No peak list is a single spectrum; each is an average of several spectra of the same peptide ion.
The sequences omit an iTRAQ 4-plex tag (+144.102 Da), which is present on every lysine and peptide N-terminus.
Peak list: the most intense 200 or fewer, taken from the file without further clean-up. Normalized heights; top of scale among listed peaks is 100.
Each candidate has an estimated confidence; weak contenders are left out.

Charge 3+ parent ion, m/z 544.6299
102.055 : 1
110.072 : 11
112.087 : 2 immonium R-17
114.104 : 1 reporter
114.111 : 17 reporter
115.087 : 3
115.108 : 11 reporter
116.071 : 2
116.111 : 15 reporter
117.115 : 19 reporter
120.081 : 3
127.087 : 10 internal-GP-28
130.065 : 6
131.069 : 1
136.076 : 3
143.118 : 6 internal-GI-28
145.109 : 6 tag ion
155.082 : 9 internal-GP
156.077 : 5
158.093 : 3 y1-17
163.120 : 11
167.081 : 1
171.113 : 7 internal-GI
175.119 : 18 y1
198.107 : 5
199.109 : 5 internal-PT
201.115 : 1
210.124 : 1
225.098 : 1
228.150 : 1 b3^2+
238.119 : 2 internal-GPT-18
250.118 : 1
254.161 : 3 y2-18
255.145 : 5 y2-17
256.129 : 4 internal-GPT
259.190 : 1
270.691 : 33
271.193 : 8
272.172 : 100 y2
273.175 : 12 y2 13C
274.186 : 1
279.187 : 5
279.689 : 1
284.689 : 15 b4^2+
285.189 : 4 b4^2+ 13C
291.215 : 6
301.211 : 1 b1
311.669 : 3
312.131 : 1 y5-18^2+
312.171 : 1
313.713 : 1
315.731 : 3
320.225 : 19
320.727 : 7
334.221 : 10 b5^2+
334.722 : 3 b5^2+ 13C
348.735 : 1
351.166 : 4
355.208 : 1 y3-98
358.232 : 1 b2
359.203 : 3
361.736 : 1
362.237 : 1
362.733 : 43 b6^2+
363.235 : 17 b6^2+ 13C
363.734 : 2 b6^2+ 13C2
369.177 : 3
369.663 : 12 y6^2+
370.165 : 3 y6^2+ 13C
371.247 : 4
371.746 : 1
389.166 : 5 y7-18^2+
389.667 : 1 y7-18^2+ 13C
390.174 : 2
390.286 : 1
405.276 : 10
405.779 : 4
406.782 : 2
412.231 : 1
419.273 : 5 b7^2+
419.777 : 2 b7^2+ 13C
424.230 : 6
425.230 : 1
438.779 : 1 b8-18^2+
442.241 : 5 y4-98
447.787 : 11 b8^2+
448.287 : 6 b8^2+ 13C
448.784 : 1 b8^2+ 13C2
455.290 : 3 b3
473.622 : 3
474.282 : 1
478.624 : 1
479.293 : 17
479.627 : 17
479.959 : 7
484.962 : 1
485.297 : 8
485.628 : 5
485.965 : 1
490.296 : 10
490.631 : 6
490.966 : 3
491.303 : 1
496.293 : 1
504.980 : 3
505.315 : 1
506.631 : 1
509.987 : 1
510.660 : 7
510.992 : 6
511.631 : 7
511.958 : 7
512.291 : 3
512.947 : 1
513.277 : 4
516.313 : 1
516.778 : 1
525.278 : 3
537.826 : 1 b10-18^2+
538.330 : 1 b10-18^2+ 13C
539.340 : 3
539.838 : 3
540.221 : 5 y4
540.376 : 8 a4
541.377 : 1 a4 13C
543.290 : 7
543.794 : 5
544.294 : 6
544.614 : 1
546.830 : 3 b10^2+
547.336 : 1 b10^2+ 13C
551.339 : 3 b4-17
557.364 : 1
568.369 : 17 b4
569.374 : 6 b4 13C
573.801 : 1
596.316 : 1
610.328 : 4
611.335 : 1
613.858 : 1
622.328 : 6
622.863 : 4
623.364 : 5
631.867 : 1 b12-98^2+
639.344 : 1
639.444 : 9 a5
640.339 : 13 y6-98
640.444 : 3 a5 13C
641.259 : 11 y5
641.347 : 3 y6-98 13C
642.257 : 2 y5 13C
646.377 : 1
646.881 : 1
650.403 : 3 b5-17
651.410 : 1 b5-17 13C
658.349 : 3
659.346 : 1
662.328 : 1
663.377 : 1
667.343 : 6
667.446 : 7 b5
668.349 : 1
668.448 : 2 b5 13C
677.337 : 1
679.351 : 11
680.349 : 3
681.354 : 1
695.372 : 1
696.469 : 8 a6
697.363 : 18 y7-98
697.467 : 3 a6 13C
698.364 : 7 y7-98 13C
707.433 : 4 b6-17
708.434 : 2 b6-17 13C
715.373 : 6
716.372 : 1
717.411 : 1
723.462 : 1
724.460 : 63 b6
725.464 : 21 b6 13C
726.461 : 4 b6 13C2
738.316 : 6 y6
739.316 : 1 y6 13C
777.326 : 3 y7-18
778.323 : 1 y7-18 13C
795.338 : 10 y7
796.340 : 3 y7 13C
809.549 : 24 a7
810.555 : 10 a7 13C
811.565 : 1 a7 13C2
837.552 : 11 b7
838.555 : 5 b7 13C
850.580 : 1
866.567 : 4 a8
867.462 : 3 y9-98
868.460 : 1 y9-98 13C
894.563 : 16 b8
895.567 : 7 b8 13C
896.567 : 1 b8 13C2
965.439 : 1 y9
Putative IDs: {"RGPLVGIGPTST(ph)PR": "95%"}
Modifications: phosphorylation on T12
Formula: C65[13C]3H119N21[15N]O22P
Calculated mass: 1630.8678 Da
Bond coverage: 12 of 13

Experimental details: This one is from Mus musculus. Fragmentation was carried out by HCD.